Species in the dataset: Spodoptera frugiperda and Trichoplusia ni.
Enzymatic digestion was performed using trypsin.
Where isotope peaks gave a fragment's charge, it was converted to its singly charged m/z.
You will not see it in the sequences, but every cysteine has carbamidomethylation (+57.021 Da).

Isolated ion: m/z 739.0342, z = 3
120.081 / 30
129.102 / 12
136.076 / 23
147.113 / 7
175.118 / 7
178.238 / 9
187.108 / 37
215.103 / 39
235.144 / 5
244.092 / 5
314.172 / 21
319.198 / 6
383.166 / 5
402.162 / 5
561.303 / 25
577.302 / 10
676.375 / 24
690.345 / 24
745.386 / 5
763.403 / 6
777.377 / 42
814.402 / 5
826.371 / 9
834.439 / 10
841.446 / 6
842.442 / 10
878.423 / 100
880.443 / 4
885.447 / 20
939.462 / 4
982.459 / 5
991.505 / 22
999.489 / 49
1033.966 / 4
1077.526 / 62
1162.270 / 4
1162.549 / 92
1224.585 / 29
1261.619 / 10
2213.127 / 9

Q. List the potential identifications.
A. KFDSVVSAQDFITSEGGQTAK
ID confidence: 99%
Other candidates: -

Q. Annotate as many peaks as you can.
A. 120.081 Imm-F, 129.102 y1-H2O, 147.113 y1, 187.108 internal-SV, 244.092 internal-QD, 319.198 y3, 402.162 internal-SAQD, 561.303 y6, 577.302 b5, 676.375 b6, 690.345 y7, 745.386 b7-H2O, 763.403 b7, 777.377 y8, 834.439 b8, 878.423 y9, 991.505 y10, 999.489 b19++, 1077.526 b10, 1224.585 b11

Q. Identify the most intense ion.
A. Ion: y9. m/z: 878.423. Corresponds to the last 9 residues (TSEGGQTAK), charge 1+.

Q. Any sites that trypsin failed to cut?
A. After K1; 1 in total.